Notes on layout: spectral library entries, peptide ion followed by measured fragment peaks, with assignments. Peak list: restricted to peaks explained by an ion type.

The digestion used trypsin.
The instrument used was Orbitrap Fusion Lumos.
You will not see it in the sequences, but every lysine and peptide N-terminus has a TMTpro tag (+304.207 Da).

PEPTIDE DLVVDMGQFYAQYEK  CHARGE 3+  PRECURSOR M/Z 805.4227
136.076[0.114] = imm(Y), 215.102[0.115] = internal VD, 219.080[0.067] = internal DM-28, 235.107[0.079] = internal YA, 247.074[0.098] = internal DM, 305.214[0.083] = tag ion
317.128[0.078] = internal MGQ, 420.242[0.090] = b1, 451.319[0.446] = y1, 533.325[0.188] = b2, 580.361[0.540] = y2, 632.394[0.639] = b3
731.460[0.448] = b4, 743.422[0.474] = y3, 846.488[1.000] = b5, 853.467[0.076] = y4-18, 854.459[0.147] = y4-17, 871.486[0.320] = y4
942.518[0.306] = y5, 977.532[0.168] = b6, 1034.550[0.194] = b7, 1105.585[0.092] = y6, 1162.605[0.287] = b8, 1309.666[0.104] = b9
Confidence in the match: confident, 99%

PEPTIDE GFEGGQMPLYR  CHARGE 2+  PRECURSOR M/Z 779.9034
305.213[0.333] = tag ion, 321.155[0.178] = y2-17, 362.235[0.154] = b1, 509.303[0.159] = b2, 531.291[0.508] = y4-17, 548.320[0.689] = y4
638.344[0.403] = b3, 662.327[0.152] = y5-17, 679.354[0.158] = y5, 752.381[0.175] = b5, 852.447[0.148] = a6, 864.443[0.243] = y7
880.447[0.733] = b6, 921.457[1.000] = y8, 1011.487[0.646] = b7, 1197.566[0.255] = y10, 1221.621[0.274] = b9
Confidence in the match: confident, 99%

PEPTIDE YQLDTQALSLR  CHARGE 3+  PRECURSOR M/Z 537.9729
175.119[0.180] = y1, 305.215[0.139] = tag ion, 375.235[0.356] = y3, 440.284[0.127] = a1, 468.278[0.933] = b1, 488.318[0.531] = y4
559.355[0.771] = y5, 568.342[0.128] = a2, 596.337[1.000] = b2, 670.389[0.158] = y6-17, 681.428[0.061] = a3, 687.415[0.335] = y6
692.397[0.063] = b3-17, 709.422[0.231] = b3, 770.448[0.050] = y7-18, 788.460[0.400] = y7, 824.447[0.334] = b4, 885.475[0.046] = y8-18
886.461[0.057] = y8-17, 903.486[0.174] = y8, 925.493[0.072] = b5, 1016.572[0.050] = y9
Confidence in the match: confident, 99%